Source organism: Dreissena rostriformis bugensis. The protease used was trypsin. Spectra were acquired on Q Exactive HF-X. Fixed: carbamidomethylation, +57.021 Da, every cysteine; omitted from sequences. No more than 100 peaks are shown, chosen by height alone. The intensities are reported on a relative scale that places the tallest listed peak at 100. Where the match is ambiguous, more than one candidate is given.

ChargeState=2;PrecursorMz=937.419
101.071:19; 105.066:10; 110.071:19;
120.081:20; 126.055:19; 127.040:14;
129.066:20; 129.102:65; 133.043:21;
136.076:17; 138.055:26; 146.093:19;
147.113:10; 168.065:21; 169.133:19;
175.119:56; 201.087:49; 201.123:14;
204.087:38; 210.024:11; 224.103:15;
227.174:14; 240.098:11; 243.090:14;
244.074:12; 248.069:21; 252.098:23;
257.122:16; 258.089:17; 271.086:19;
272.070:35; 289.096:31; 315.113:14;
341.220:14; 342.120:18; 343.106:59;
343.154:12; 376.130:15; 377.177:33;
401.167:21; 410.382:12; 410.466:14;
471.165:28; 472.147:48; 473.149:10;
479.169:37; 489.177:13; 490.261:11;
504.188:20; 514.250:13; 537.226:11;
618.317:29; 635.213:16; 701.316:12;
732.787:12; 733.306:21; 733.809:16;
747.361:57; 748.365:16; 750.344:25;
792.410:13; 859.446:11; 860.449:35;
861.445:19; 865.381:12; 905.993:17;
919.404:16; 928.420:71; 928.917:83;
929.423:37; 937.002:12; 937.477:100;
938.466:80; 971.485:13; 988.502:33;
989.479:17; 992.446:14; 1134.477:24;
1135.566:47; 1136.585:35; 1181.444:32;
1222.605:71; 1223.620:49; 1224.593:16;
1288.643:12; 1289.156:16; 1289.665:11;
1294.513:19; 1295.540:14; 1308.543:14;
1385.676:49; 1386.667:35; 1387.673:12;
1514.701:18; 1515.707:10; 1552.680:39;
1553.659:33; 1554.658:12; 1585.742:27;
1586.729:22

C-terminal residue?
R, arginine.

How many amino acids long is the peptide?
It contains 15 residues.

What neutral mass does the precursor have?
1872.823 Da, calculated as (m/z − 1.00728) × 2.

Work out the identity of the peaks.
175.119: y1
377.177: y3
490.261: y4
618.317: y5
747.361: y6
860.449: y7
988.502: y8
1135.566: y9
1222.605: y10
1385.676: y11
1514.701: y12
1585.742: y13
289.096: b2
489.177: b4
971.485: y8-NH3
271.086: b2-H2O
272.070: b2-NH3
342.120: b3-H2O
343.106: b3-NH3
471.165: b4-H2O
472.147: b4-NH3
635.213: b5-NH3
101.071: a1
928.420: precursor-H2O(2+)
201.087: int AE
201.123: int LS
120.081: imm(F)
133.043: imm(C(cam))
136.076: imm(Y)
473.149: b4-NH3 13C
748.365: y6 13C
861.445: y7 13C
928.917: precursor-H2O(2+) 13C
929.423: precursor-H2O(2+) 13C2
1515.707: y12 13C

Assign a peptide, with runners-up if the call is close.
QCAEYSFQIEQLSDR
Assignment confidence: 99%

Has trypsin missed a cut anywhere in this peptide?
Missed sites: 0.

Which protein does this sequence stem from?
Paramyosin (DPMN_112278, A0A9D4QQI0, Dreissena polymorpha), residues 57 to 71.

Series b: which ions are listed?
b2 and b4.

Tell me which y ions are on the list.
y1, y3, y4, y5, y6, y7, y8, y9, y10, y11, y12 and y13.